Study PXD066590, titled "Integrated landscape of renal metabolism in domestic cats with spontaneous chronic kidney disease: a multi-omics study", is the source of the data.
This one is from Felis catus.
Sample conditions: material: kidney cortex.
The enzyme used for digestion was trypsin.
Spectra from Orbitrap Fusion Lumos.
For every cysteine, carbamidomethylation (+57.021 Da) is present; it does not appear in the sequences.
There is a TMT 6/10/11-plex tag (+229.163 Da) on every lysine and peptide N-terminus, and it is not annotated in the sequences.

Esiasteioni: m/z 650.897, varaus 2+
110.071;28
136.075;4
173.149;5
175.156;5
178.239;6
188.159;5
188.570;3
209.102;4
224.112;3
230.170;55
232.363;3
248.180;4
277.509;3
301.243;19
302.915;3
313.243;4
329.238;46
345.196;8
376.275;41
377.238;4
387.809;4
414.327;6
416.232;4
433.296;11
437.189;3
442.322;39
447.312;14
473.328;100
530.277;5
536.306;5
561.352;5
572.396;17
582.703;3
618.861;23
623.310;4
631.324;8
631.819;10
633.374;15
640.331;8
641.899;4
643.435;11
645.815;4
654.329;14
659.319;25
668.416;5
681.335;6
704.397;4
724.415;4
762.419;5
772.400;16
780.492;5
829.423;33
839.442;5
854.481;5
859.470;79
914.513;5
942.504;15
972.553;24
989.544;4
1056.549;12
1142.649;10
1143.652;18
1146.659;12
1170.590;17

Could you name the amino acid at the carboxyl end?
Lysine (K).

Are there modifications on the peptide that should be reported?
No, nothing to report.

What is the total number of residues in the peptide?
Residues: 8.

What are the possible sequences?
VLPEGEAK, 0.99

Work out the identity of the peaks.
cleaved tag 230.170
a1 301.243
b1 329.238
y1 376.275
a2 414.327
b2 442.322
y2 447.312
y4 633.374
b4 668.416
y5 762.419
b6 854.481
y6 859.470
y7 972.553